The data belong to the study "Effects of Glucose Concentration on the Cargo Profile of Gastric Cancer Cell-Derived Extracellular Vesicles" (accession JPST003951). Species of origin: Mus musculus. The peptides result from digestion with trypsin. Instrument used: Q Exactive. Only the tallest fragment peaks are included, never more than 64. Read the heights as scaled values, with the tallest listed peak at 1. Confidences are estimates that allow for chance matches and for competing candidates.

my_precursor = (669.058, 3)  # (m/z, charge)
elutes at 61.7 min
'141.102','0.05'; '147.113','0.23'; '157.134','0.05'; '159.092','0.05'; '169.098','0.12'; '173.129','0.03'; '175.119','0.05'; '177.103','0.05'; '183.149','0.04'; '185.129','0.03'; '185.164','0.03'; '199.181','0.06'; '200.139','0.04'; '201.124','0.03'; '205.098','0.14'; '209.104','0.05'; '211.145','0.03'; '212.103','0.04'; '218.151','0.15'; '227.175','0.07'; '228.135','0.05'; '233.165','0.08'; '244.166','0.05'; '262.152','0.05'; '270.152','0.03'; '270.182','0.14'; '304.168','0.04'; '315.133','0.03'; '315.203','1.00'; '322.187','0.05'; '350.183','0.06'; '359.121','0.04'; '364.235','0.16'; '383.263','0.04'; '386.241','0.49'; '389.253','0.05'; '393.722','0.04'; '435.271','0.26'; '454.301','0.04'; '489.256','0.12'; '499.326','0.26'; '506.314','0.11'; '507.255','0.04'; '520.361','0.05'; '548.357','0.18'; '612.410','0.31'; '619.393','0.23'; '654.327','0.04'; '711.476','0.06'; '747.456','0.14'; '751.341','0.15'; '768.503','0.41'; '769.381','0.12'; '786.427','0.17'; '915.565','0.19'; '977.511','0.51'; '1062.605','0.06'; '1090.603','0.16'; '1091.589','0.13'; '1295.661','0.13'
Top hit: ILHALAQDDLFGVILAPAK (prob. 99%)
Modifications: none | Chemical formula: C94H153N23O25 | Bond coverage: 16 of 18 | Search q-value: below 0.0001 | Organism: Mus musculus | Neutral mass: 2004.152 Da | Residues the ladder does not order: none
Peak annotations: y1+ +K = 147.113, y2+ +A = 218.151, y3+ +P = 315.203, y4+ +A = 386.241, y5+ +L = 499.326, y6+ +I = 612.410, y7+ +V = 711.476, y8+ +G = 768.503, y9+ +F = 915.565, b2+ +IL = 227.175, b3+ +H = 364.235, b4+ +A = 435.271, b5+ +L = 548.357, b6+ +A = 619.393, b7+ +Q = 747.456, b9+ +DD = 977.511, b9++ = 489.256, b10+ +L = 1090.603, y2-H2O+ = 200.139, y2-NH3+ = 201.124, y10-NH3++ = 506.314, a2+ = 199.181, a5+ = 520.361, internal AP-CO = 141.102, internal AL-CO = 157.134, internal AP = 169.098, internal FG-CO = 177.103, internal AL = 185.129, internal FG = 205.098, internal HA = 209.104, internal GVI = 270.182, internal FGV = 304.168, internal AQD = 315.133, internal LHA = 322.187, internal QDD = 359.121, internal GVIL = 383.263